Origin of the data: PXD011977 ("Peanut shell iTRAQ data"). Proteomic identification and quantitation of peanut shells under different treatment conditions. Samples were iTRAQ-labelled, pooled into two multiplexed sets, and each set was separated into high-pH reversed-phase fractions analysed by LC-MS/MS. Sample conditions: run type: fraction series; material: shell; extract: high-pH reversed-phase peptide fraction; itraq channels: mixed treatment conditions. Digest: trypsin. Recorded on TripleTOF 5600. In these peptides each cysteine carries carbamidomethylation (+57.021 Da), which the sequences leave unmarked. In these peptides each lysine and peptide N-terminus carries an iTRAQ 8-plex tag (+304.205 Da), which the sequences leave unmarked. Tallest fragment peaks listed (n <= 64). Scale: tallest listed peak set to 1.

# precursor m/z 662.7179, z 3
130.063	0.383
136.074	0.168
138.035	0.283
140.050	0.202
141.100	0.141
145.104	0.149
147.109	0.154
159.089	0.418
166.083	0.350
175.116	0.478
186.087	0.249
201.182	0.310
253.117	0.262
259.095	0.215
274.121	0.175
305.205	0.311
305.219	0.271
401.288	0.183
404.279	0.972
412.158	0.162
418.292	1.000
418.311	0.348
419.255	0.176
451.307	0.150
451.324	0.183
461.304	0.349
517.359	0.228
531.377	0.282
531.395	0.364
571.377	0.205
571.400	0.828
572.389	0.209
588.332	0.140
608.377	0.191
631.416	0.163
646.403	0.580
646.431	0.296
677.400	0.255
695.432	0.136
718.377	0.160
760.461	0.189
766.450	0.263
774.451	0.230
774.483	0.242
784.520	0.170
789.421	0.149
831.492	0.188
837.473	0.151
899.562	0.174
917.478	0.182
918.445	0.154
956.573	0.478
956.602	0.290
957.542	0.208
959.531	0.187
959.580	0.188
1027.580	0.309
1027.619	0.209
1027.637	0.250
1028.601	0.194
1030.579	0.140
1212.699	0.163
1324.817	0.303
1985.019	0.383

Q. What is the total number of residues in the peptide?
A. 16 residues.

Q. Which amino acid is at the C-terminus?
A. That is arginine (R).

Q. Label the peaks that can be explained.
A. 175.116: y1, 401.288: y3, 571.400: y5, 1027.580: y10, 418.292: b1, 531.377: b2, 646.403: b3, 774.451: b4, 831.492: b5, 959.531: b6, 1030.579: b7

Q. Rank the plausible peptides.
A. ILDQGQAGDNVGLLLR
Certainty: 0.99